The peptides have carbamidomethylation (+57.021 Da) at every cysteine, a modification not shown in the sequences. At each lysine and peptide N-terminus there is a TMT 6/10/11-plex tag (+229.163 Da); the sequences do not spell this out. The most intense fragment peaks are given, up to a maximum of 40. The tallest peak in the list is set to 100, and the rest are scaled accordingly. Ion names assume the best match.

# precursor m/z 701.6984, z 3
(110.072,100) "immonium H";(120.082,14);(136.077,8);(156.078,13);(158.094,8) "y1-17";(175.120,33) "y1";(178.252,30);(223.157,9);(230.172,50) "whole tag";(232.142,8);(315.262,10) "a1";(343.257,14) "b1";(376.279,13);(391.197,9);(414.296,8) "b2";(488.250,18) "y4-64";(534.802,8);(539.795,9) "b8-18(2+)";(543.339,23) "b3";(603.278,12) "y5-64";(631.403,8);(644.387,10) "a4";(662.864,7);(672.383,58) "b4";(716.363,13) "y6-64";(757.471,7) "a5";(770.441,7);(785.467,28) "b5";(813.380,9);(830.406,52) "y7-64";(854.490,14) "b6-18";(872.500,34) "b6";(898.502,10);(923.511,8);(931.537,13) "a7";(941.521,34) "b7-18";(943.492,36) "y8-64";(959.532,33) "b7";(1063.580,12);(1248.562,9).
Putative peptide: LAEELSSHLNIDETM(+15.99)R
Estimated confidence: 0.99
PTMs: oxidation on M15
Elemental formula: C85[13C]4H148N23[15N]O32S
Protein: Methyltransferase type 11 (Dhaf_1942, B8FR67)
Residues: 30-45
Taxon: Desulfitobacterium hafniense

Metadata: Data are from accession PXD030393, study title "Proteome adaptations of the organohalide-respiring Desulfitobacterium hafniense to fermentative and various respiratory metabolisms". Species of origin: Desulfitobacterium hafniense DCB-2. Experimental condition: strain: DCB-2; material: cells; extract: OFF-Gel peptide fraction; fraction: 01. Digest: trypsin. Instrument = Orbitrap Fusion Lumos; fragmentation = HCD.